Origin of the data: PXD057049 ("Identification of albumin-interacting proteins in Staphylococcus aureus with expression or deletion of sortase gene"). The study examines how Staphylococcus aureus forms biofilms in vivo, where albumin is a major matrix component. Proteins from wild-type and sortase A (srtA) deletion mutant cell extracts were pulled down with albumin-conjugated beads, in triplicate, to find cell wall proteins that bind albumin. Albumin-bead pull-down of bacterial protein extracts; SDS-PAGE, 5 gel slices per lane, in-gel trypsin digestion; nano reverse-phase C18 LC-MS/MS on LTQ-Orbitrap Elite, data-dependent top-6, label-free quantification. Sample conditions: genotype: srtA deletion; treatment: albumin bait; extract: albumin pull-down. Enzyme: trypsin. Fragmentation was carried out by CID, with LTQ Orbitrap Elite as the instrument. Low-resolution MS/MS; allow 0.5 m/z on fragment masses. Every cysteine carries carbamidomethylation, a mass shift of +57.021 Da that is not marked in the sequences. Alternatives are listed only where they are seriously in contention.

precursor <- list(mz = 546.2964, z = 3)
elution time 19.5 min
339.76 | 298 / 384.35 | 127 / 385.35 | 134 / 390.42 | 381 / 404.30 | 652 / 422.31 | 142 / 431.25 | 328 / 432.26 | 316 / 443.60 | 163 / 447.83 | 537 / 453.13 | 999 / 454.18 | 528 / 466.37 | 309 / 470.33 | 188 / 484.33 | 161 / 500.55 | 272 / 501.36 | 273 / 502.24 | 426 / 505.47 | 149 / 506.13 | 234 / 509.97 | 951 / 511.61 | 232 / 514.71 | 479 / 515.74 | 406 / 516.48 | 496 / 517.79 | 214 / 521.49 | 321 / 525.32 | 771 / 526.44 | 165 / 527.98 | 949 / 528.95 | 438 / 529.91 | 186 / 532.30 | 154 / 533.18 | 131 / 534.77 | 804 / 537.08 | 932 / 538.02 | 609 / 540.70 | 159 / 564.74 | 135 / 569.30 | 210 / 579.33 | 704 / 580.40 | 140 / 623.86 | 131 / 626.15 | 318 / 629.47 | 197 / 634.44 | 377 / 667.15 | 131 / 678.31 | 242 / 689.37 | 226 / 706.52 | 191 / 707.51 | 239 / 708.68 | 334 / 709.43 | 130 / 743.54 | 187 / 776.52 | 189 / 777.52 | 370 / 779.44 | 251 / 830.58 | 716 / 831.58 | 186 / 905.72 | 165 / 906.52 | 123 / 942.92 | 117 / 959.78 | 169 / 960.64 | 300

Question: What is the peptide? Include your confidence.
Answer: {"GRVEHVESNEILVR": "99%"}

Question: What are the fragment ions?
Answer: y4 (500.55), y5 (629.47), y6 (743.54), y7 (830.58), b5 (579.33), b6 (678.31), b6++ (339.76), b7++ (404.30), b8++ (447.83), b10++ (569.30), b11++ (626.15), b5 iso1 (580.40), y7 iso1 (831.58)